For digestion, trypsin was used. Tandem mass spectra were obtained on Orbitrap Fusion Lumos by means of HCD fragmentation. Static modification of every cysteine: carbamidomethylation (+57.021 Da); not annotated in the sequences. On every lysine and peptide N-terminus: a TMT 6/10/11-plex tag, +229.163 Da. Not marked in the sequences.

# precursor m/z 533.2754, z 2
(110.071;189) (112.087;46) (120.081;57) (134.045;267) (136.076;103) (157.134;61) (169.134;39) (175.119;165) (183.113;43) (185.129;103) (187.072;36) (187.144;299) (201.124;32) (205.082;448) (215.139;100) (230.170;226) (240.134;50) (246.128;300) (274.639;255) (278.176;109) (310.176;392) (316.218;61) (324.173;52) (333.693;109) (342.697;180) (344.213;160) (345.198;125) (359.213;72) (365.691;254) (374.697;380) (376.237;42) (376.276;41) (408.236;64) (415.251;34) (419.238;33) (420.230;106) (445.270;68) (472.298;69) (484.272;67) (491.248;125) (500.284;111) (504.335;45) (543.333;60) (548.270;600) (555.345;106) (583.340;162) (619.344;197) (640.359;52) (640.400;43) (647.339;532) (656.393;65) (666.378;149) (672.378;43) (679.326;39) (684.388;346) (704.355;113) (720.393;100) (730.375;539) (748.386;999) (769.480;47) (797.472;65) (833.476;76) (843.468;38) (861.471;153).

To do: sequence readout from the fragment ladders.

For precursor m/z 533.2754 and charge 2+: neutral mass 1064.536 Da.

The b ions, taken from the N-terminus, build up from a proton (1.007):
b1 344.213: +343.206 = N with the terminal +229.16
b2 491.248: +147.035 = M(+15.99)
b3 548.270: +57.022 = G
b4 647.339: +99.069 = V
b5 748.386: +101.047 = T
b6 861.471: +113.085 = L/I
How far from the last b ion to MH+ minus water? 186.06 = a gap that fits W, or A + D, or E + G (order open)

Combined: NM[+15.9949]GVTL{186.06}. These steps give only the mass of each gap. Each L may be isoleucine.

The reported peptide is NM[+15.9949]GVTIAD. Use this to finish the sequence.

AD weighs 186.064, for the gap of 186.06.
Calculated mass 1064.538 Da; observed 1064.536 Da.

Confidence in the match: 0.99
Explained peaks: b5 (748.386), b3 (548.270), b5-18 (730.375), b4 (647.339), y2 (205.082), b5-64 (684.388), int TI-28 (187.144), y1 (134.045), cleaved tag (230.170), a4 (619.344), b4-64 (583.340), b1 (344.213), b6 (861.471), b2 (491.248), int IA (185.129), int TI (215.139), a5 (720.393), a6 (833.476), b3-64 (484.272), b6-64 (797.472), int IA-28 (157.134), a1 (316.218), int VT-18 (183.113), b6-18 (843.468), y2-18 (187.072), int VT (201.124)